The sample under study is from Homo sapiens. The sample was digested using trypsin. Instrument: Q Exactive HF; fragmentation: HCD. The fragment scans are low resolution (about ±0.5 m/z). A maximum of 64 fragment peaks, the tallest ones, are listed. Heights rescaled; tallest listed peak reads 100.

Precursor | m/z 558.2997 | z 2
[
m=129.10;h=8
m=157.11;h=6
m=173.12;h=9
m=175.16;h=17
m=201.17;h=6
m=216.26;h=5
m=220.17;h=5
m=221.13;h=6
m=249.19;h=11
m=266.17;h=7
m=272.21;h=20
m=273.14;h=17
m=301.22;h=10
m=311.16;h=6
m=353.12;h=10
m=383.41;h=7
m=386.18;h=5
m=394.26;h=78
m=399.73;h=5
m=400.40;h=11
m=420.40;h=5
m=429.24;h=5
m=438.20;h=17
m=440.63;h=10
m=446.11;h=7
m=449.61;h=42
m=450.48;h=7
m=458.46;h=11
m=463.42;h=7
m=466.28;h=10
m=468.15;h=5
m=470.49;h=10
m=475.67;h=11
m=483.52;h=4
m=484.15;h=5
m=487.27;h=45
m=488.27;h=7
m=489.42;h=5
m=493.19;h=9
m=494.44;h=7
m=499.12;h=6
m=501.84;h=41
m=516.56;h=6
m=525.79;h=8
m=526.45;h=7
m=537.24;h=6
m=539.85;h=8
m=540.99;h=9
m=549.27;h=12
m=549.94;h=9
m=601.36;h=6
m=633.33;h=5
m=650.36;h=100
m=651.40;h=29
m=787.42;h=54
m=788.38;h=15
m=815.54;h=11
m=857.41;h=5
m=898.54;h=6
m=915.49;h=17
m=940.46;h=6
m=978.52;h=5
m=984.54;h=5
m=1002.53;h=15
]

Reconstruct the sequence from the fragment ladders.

The precursor at m/z 558.2997, charge 2+, has a neutral mass of 1114.585 Da.

y ladder, read from the C-terminal end, beginning with water plus a proton (19.018):
y1 175.16: +156.14 = R
y2 272.21: +97.05 = P
y3 400.40: +128.19 = K/Q
y4 487.27: +86.87 = S
y5 650.36: +163.09 = Y
y6 787.42: +137.06 = H
y7 915.49: +128.07 = K/Q
y8 1002.53: +87.04 = S
What remains between the final y ion and the whole peptide (MH+)? 113.06 = L/I

From the N-terminus, the b series, with one proton (1.007) as its origin:
b2 201.17: +200.16 = possibly A + E, or L/I + S, or T + V (order not shown)
b4 466.28: +265.11 = possibly H + K/Q (order not shown)

The spectrum matches ISQHYSKPR, whose calculated mass is 1114.588 Da. Note that the steps do not separate L from I or K from Q.

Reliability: 0.99
Peaks accounted for:
  157.11 y1-H2O
  173.12 a2
  175.16 y1
  201.17 b2
  272.21 y2
  301.22 a3
  311.16 b3-H2O
  394.26 y6++
  400.40 y3
  458.46 y7++
  466.28 b4
  487.27 y4
  488.27 y4 M+1
  501.84 y8++
  549.27 prec-H2O++
  601.36 a5
  633.33 y5-NH3
  650.36 y5
  651.40 y5 M+1
  787.42 y6
  788.38 y6 M+1
  898.54 y7-NH3
  915.49 y7
  984.54 y8-H2O
  1002.53 y8